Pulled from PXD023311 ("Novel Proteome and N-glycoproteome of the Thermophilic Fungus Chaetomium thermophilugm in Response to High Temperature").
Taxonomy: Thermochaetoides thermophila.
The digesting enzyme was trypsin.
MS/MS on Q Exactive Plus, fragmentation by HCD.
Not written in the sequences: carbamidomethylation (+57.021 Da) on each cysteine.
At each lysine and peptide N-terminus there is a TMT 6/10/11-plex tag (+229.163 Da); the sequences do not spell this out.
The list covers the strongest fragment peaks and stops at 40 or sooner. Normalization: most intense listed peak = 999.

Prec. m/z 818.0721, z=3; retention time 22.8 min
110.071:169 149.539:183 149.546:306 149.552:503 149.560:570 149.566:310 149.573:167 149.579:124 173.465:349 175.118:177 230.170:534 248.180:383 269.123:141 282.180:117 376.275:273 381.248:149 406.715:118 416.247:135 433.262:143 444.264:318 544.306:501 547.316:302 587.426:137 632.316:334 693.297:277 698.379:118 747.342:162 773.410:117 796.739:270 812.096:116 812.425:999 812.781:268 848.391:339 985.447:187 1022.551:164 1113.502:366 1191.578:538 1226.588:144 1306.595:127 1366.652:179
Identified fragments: y1 +R 175.118, y5 632.316, y6 +D 747.342, y7 +T 848.391, y8 +H 985.447, y10 +GA 1113.502, y11 +I 1226.588, b1 +W 416.247, b2 +Q 544.306, b4 +PG 698.379, b5 +N 812.425, b7 +PI 1022.551, y13-CH4SO 1366.652, prec-CH4SO 3+ 796.739, int PGN 269.123, immonium H 110.071, cleaved tag 230.170
Sequence: WQPGNPIGM(ox)IGAHTDSPCLR [0.99]
Modifications: oxidation on M9
Chemical formula: C103[13C]4H167N30[15N]O31S2
Monoisotopic mass: 2451.1990 Da
Protein: aspartyl aminopeptidase (CTHT_0070450, G0SHL4)
Position in protein: 73-92
Protein's organism: Chaetomium thermophilum
Precursor neutral mass: 2451.194 Da
Residues whose order the peaks leave open: P3-G4, P6-I7, G8-M9, G11-A12, S16-L19